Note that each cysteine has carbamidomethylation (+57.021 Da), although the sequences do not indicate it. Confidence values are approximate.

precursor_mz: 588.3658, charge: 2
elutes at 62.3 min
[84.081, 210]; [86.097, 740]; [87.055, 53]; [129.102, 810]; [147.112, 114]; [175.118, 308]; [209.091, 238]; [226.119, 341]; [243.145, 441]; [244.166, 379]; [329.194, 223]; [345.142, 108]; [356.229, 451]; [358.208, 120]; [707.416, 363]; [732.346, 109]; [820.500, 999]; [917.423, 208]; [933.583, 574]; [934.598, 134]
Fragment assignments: 175.118 -> y1 +R | 707.416 -> y6 | 820.500 -> y7 +L | 933.583 -> y8 +I | 243.145 -> b2 +NK | 356.229 -> b3 +I | 226.119 -> b2-NH3 | 87.055 -> a1 | 84.081 -> imm K-NH3 | 86.097 -> imm L/I
Putative peptide: NKILFVGTKR (confidence 0.90)
Modified residues: none
Molecular formula: C54H94N16O13
Bond coverage: 4 of 9
Source protein: Small ribosomal subunit protein uS2 (rpsB, Q88MI0)
Measured neutral mass: 1174.717 Da

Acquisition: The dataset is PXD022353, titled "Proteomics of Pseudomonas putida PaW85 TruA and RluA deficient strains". Sample from Pseudomonas putida KT2440. The sample: strain: PaW85 (KT2440 isogenic); material: whole cells; genotype: wild type; medium: M9 glucose + casamino acids; time: mid-log phase. Protease for the digest: trypsin. The experiment used LTQ Orbitrap XL as its mass spectrometer.